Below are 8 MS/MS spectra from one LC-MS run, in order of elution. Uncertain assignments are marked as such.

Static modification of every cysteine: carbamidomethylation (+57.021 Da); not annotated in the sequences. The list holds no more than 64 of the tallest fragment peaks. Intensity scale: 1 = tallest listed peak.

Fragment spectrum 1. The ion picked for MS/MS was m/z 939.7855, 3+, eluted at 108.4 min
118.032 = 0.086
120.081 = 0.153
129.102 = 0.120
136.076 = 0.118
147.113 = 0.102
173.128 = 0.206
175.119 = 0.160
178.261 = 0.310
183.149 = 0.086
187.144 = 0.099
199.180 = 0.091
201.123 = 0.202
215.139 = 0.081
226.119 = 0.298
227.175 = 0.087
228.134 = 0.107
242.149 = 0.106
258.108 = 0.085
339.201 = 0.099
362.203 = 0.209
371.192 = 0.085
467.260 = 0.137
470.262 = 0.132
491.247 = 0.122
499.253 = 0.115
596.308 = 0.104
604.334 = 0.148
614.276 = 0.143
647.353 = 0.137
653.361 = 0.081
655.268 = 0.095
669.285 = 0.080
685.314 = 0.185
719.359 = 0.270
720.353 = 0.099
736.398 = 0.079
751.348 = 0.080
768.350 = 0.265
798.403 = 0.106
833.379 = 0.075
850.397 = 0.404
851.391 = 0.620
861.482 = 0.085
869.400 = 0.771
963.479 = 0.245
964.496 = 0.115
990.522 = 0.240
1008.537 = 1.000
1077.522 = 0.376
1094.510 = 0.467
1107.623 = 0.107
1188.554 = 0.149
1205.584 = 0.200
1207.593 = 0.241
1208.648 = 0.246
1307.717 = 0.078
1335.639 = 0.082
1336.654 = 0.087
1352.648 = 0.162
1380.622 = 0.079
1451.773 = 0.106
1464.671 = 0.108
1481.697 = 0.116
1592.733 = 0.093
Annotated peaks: [(869.400, "b(8)"), (851.391, "b(8)-H2O"), (1094.510, "b(10)"), (850.397, "y(7)"), (1077.522, "y(9)"), (226.119, "int PQ"), (719.359, "y(6)"), (768.350, "b(7)"), (963.479, "y(8)"), (1207.593, "b(11)"), (362.203, "y(3)"), (173.128, "a(2)"), (201.123, "b(2)"), (1205.584, "y(10)"), (1352.648, "y(11)"), (120.081, "imm F"), (1188.554, "y(10)-NH3"), (604.334, "y(5)"), (467.260, "int PQIQ"), (491.247, "y(4)"), (129.102, "y(1)-H2O"), (1481.697, "y(12)"), (499.253, "int QIQE"), (228.134, "int NL"), (242.149, "int QI"), (147.113, "y(1)"), (187.144, "int LT-CO"), (339.201, "int PQI"), (655.268, "b(6)"), (1592.733, "y(13)-NH3"), (258.108, "int QE"), (371.192, "int IQE"), (1335.639, "b(12)"), (215.139, "int LT"), (833.379, "y(7)-NH3")]
Plausible peptides:
* TVSHDDLTPQIQEFQNLMDLESQK at M+1 - 99%
Mods: none
Chemical formula: C120H190N32O44S
Protein: Shugoshin (SGO1, Q08490)
Protein positions: 16-39
Taxon: Saccharomyces cerevisiae
Neutral mass: 2816.335 Da (M+1 peak)

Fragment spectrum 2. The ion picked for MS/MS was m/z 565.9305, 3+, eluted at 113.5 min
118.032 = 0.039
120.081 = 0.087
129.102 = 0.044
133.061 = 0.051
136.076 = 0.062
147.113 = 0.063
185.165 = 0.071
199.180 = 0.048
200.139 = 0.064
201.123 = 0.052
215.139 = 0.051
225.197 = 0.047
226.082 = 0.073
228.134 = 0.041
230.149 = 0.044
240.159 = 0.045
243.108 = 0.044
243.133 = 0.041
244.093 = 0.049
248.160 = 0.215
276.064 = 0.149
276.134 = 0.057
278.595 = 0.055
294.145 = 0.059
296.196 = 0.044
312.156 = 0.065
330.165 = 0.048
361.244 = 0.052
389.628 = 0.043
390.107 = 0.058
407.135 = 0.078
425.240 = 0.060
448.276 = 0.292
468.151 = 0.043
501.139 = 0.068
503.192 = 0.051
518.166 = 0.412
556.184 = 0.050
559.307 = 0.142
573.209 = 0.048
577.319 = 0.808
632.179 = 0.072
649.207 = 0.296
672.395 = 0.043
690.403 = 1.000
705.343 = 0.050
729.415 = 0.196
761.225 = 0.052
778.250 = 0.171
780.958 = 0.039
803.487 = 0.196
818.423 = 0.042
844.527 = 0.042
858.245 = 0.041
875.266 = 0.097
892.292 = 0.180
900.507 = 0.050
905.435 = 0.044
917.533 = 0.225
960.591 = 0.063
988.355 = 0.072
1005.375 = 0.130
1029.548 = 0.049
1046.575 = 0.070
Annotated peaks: [(690.403, "y(6)"), (577.319, "y(5)"), (518.166, "b(4)"), (649.207, "b(5)"), (448.276, "y(4)"), (917.533, "y(8)"), (248.160, "y(2)"), (803.487, "y(7)"), (892.292, "b(7)"), (778.250, "b(6)"), (276.064, "b(2)"), (559.307, "y(5)-H2O"), (1005.375, "b(8)"), (875.266, "b(7)-NH3"), (226.082, "int EN-H2O"), (988.355, "b(8)-NH3"), (632.179, "b(5)-NH3"), (1046.575, "y(9)"), (501.139, "b(4)-NH3"), (312.156, "int LES-H2O"), (200.139, "int NL-CO"), (147.113, "y(1)"), (390.107, "b(3)"), (361.244, "y(3)"), (761.225, "b(6)-NH3"), (201.123, "int SI"), (503.192, "int NQME"), (215.139, "int IT"), (900.507, "y(8)-NH3"), (1029.548, "y(9)-NH3"), (244.093, "int EN"), (330.165, "int LES"), (243.108, "int NQ"), (129.102, "y(1)-H2O"), (230.149, "y(2)-H2O"), (672.395, "y(6)-H2O"), (243.133, "int LE"), (228.134, "int NL")]
Plausible peptides:
* DCNQMENLLESITK at M+1 - 99%
Mods: only the fixed ones
Chemical formula: C68H115N19O27S2
Protein: Condensin complex subunit 1 (YCS4, Q06156)
Protein positions: 160-173
Taxon: Saccharomyces cerevisiae
Neutral mass: 1694.770 Da (M+1 peak)

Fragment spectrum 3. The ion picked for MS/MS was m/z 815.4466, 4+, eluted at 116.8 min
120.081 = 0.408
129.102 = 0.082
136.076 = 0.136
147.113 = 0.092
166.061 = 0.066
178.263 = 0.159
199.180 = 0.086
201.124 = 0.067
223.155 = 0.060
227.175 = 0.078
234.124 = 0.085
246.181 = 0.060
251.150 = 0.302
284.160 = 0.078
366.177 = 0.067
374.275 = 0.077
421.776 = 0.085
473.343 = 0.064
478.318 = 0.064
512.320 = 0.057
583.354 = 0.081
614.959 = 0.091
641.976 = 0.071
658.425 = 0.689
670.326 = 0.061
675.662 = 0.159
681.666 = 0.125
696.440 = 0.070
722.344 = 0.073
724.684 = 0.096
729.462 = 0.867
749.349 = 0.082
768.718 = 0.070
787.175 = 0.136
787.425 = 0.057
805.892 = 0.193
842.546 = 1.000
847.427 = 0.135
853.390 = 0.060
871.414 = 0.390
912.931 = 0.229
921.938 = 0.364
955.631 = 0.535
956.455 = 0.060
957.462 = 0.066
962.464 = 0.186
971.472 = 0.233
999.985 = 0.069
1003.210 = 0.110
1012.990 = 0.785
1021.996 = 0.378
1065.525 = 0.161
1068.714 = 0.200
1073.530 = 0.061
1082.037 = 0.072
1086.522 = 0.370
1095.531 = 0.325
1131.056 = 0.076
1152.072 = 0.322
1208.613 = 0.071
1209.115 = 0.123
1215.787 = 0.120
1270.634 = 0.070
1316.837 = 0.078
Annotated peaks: [(842.546, "y(8)"), (729.462, "y(7)"), (1012.990, "b(17)-H2O 2+"), (658.425, "y(6)"), (955.631, "y(9)"), (120.081, "imm F"), (871.414, "b(14) 2+"), (1021.996, "b(17) 2+"), (1086.522, "b(18)-H2O 2+"), (921.938, "b(15) 2+"), (1095.531, "b(18) 2+"), (1152.072, "b(19) 2+"), (251.150, "b(2)"), (971.472, "b(16) 2+"), (912.931, "b(15)-H2O 2+"), (1068.714, "y(10)"), (805.892, "b(13) 2+"), (962.464, "b(16)-H2O 2+"), (681.666, "b(17) 3+"), (1209.115, "b(20) 2+ isotope"), (1215.787, "y(11)"), (1003.210, "y(26) 3+"), (147.113, "y(1)"), (614.959, "b(15) 3+"), (199.180, "int LI-CO"), (421.776, "y(8) 2+"), (749.349, "b(12) 2+"), (129.102, "y(1)-H2O"), (1316.837, "y(12)"), (227.175, "int LI"), (374.275, "y(3)"), (722.344, "b(6)"), (1208.613, "b(20) 2+"), (201.124, "int TV"), (366.177, "b(3)"), (473.343, "y(4)"), (478.318, "y(9) 2+"), (853.390, "b(7)"), (246.181, "y(2)"), (223.155, "a(2)")]
Plausible peptides:
* LHDENLMVQRTCLMTVTFLILAGQVKVK at M+1 - 99%
Mods: only the fixed ones
Chemical formula: C144H245N39O40S3
Protein: Condensin complex subunit 1 (YCS4, Q06156)
Protein positions: 1023-1050
Taxon: Saccharomyces cerevisiae
Neutral mass: 3257.757 Da (M+1 peak)

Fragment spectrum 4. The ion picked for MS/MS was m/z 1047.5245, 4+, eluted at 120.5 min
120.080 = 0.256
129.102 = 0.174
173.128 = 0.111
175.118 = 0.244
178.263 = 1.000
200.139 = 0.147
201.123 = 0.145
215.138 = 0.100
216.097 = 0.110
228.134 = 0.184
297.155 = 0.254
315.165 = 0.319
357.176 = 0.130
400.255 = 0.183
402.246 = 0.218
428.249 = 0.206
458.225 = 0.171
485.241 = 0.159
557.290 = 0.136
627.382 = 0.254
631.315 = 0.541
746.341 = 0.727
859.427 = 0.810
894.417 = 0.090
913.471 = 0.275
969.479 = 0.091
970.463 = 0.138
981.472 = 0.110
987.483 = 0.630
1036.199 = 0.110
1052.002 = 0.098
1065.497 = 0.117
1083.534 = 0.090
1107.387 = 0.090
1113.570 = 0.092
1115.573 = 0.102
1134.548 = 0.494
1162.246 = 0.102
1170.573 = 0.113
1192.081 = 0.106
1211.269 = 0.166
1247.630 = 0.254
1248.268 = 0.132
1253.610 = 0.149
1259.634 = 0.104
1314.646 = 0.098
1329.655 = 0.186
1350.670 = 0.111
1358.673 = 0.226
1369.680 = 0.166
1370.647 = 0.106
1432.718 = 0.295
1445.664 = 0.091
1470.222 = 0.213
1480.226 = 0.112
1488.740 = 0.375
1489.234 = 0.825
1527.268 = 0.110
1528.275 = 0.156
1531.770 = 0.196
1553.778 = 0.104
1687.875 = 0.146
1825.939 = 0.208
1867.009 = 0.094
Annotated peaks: [(1489.234, "y(26) 2+ isotope"), (859.427, "y(7)"), (746.341, "y(6)"), (987.483, "y(8)"), (631.315, "y(5)"), (1134.548, "y(9)"), (1488.740, "y(26) 2+"), (315.165, "b(3)"), (1432.718, "y(12)"), (120.080, "imm F"), (297.155, "b(3)-H2O"), (1247.630, "y(10)"), (175.118, "y(1)"), (1358.673, "y(24) 2+"), (402.246, "y(3)"), (1470.222, "b(26) 2+"), (428.249, "b(4)"), (1531.770, "y(13)"), (228.134, "int NL"), (400.255, "a(4)"), (458.225, "int TNLE"), (485.241, "y(8)-H2O 2+"), (1253.610, "y(32) 3+"), (200.139, "int NL-CO"), (1687.875, "y(15)"), (201.123, "b(2)"), (970.463, "y(8)-NH3"), (557.290, "b(5)"), (357.176, "int NLE"), (1065.497, "b(9)-NH3"), (1480.226, "y(26)-NH3 2+"), (173.128, "a(2)"), (981.472, "b(8)"), (216.097, "int TN"), (969.479, "y(8)-H2O")]
Plausible peptides:
* VTNLEFNYTKPYPNFEASFVHGVVGQLFQIDNDNIR at M+1 - 99%
Mods: none
Chemical formula: C192H281N49O57
Protein: Structural maintenance of chromosomes protein 2 (SMC2, P38989)
Protein positions: 504-539
Taxon: Saccharomyces cerevisiae
Neutral mass: 4186.069 Da (M+1 peak)

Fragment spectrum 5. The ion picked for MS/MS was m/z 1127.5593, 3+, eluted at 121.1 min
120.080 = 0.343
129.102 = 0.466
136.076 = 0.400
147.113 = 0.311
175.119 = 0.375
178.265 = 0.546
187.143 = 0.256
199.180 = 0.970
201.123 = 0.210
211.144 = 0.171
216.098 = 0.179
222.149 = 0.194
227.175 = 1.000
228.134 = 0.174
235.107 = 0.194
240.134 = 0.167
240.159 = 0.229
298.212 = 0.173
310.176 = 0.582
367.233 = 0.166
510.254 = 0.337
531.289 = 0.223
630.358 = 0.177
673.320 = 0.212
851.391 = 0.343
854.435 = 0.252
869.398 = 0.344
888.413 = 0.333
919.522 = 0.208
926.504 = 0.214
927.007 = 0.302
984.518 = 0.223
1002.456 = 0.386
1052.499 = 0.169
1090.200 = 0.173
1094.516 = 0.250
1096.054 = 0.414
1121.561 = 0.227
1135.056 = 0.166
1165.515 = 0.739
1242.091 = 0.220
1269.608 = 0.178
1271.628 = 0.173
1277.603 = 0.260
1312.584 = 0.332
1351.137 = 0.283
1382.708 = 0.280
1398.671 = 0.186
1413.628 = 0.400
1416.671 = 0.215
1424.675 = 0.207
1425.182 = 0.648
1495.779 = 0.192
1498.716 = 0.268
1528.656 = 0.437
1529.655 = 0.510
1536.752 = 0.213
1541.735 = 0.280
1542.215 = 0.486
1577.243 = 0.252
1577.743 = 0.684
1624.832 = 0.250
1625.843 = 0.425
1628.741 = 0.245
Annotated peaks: [(227.175, "b(2)"), (199.180, "a(2)"), (1165.515, "y(9)"), (1577.743, "y(26) 2+ isotope"), (1425.182, "y(23) 2+ isotope"), (310.176, "y(2)"), (1529.655, "y(12) isotope"), (129.102, "y(1)-H2O"), (1528.656, "y(12)"), (1625.843, "b(14) isotope"), (136.076, "imm Y"), (1413.628, "y(11)"), (1002.456, "y(8)"), (120.080, "imm F"), (510.254, "y(4)"), (888.413, "y(7)"), (1312.584, "y(10)"), (147.113, "y(1)"), (927.007, "b(16) 2+ isotope"), (1351.137, "y(22) 2+"), (1382.708, "b(12)"), (1541.735, "y(25) 2+"), (1277.603, "y(21) 2+"), (1577.243, "y(26) 2+"), (1624.832, "b(14)"), (1242.091, "y(20) 2+"), (926.504, "b(16) 2+"), (673.320, "y(5)"), (1424.675, "y(23) 2+"), (235.107, "int SF"), (1495.779, "b(13)"), (216.098, "int SQ"), (298.212, "b(3)"), (367.233, "b(4)-H2O")]
Plausible peptides:
* LLASFFFAVDRDIEKVDTFYNSQYAEYK at M+1 - 99%
Mods: none
Chemical formula: C159H227N35O47
Protein: Glycerophosphocholine phosphodiesterase GDE1 (GDE1, Q02979)
Protein positions: 76-103
Taxon: Saccharomyces cerevisiae
Neutral mass: 3379.656 Da (M+1 peak)

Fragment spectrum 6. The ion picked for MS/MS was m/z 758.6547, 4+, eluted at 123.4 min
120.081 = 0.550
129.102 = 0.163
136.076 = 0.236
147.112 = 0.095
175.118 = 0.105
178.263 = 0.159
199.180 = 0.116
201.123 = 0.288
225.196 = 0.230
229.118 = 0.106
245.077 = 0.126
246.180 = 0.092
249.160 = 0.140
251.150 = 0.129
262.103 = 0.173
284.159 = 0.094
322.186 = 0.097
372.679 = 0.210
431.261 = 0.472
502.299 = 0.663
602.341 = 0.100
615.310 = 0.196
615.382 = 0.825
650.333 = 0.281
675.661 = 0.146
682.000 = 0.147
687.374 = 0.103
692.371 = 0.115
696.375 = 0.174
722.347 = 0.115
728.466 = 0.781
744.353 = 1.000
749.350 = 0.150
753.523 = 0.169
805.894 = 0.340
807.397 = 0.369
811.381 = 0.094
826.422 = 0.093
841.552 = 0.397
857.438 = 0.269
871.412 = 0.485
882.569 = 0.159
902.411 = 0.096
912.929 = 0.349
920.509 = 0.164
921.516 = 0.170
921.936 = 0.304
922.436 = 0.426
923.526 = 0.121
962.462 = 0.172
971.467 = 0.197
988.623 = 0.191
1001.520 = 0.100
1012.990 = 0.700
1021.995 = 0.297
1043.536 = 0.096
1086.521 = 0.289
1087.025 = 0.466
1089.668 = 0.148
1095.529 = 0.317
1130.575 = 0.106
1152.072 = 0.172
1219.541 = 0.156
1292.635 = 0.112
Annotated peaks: [(615.382, "y(6)"), (728.466, "y(7)"), (1012.990, "b(17)-H2O 2+"), (502.299, "y(5)"), (120.081, "imm F"), (871.412, "b(14) 2+"), (431.261, "y(4)"), (1087.025, "b(18)-NH3 2+"), (922.436, "b(15) 2+ isotope"), (841.552, "y(8)"), (912.929, "b(15)-H2O 2+"), (805.894, "b(13) 2+"), (1095.529, "b(18) 2+"), (921.936, "b(15) 2+"), (1021.995, "b(17) 2+"), (1086.521, "b(18)-H2O 2+"), (201.123, "int TV"), (971.467, "b(16) 2+"), (988.623, "y(9)"), (962.462, "b(16)-H2O 2+"), (1152.072, "b(19) 2+"), (129.102, "y(1)-H2O"), (749.350, "b(12) 2+"), (1089.668, "y(10)"), (251.150, "b(2)"), (245.077, "int DE"), (722.347, "b(6)"), (147.112, "y(1)"), (246.180, "y(2)")]
Plausible peptides:
* LHDENLMVQRTCLMTVTFLILAGQVK at M+1 - 99%
Mods: only the fixed ones
Chemical formula: C133H224N36O38S3
Protein: Condensin complex subunit 1 (YCS4, Q06156)
Protein positions: 1023-1048
Taxon: Saccharomyces cerevisiae
Neutral mass: 3030.590 Da (M+1 peak)

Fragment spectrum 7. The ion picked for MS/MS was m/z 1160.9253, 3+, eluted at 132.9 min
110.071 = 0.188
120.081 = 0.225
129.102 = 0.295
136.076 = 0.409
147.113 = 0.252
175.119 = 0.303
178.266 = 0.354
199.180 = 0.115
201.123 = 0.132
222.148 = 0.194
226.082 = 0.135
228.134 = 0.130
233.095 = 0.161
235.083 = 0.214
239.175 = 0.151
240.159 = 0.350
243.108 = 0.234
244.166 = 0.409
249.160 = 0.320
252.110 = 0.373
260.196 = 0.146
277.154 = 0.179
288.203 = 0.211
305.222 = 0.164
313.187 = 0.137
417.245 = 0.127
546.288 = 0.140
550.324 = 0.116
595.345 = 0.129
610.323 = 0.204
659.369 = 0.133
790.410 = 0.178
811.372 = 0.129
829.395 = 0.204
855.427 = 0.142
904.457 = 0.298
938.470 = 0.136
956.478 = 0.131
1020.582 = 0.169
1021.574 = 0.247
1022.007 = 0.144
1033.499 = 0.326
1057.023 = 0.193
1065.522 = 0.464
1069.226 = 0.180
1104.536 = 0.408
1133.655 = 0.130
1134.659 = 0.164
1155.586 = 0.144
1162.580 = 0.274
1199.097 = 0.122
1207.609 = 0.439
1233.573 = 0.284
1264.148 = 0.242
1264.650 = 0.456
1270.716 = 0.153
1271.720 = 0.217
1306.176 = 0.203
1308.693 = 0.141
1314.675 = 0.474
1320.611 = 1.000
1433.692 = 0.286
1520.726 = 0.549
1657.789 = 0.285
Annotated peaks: [(136.076, "imm Y"), (252.110, "b(2)"), (129.102, "y(1)-H2O"), (147.113, "y(1)"), (120.081, "imm F"), (1271.720, "y(11) isotope"), (235.083, "b(2)-NH3"), (110.071, "imm H"), (1020.582, "y(9)"), (1134.659, "y(10) isotope"), (1270.716, "y(11)"), (260.196, "y(2)"), (1133.655, "y(10)"), (811.372, "b(8)")]
Plausible peptides:
* NHGQSSSIQSSLMTNLTYFLHLSVFNAELLK at M+1 - 55%
* something unlisted - 45%
Neutral mass: 3479.754 Da (M+1 peak)

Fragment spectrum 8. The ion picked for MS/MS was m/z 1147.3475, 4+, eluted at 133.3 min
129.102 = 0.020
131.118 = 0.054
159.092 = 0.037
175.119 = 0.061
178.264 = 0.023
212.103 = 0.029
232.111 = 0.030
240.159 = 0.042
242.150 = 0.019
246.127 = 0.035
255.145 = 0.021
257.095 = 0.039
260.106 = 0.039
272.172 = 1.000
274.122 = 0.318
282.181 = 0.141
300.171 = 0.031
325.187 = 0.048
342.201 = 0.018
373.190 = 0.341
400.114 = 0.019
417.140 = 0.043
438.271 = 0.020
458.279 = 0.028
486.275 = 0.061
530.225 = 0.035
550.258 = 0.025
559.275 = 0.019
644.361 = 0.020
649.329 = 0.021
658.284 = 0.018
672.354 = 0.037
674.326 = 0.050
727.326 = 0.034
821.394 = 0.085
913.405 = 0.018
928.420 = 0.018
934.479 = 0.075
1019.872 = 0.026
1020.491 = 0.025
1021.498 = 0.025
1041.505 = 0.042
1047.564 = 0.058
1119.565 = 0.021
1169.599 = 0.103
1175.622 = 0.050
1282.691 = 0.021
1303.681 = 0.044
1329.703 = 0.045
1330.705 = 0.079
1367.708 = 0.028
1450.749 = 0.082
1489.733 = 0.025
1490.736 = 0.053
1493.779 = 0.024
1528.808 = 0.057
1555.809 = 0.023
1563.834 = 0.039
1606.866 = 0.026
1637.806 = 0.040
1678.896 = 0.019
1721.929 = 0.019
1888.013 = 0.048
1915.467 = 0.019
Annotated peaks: [(272.172, "y(2)"), (373.190, "b(3)"), (274.122, "b(2)"), (821.394, "y(6)"), (1450.749, "y(11)"), (934.479, "y(7)"), (486.275, "b(4)"), (175.119, "y(1)"), (1047.564, "y(8)"), (1528.808, "y(25) 2+"), (674.326, "y(5)"), (1175.622, "y(9)"), (325.187, "int PNI"), (1888.013, "y(15)"), (1303.681, "y(10)"), (417.140, "int WDD"), (1563.834, "y(12)"), (260.106, "int CV"), (159.092, "imm W"), (672.354, "b(5)"), (530.225, "int LWDD"), (246.127, "a(2)"), (300.171, "int LW"), (232.111, "int CV-CO"), (212.103, "int PN"), (458.279, "a(4)"), (255.145, "y(2)-NH3"), (644.361, "a(5)"), (438.271, "int PNII"), (1721.929, "y(29) 2+"), (242.150, "int LQ")]
Plausible peptides:
* LCVLWDDLQSSVIPEVDREAMLKPNIIFQQLLFWTDPR at M+1 - 90%
Mods: only the fixed ones
Chemical formula: C210H326N52O59S2
Protein: Condensin complex subunit 3 (YCG1, Q06680)
Protein positions: 776-813
Taxon: Saccharomyces cerevisiae
Neutral mass: 4585.361 Da (M+1 peak)

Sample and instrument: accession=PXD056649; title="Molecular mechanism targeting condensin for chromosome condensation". Derived from Saccharomyces cerevisiae. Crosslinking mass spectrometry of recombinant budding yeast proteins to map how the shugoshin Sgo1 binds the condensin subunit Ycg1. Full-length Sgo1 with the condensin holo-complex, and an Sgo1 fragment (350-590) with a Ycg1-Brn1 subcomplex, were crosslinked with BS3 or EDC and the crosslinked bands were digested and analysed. Protease: trypsin. Spectra from Orbitrap Fusion Lumos.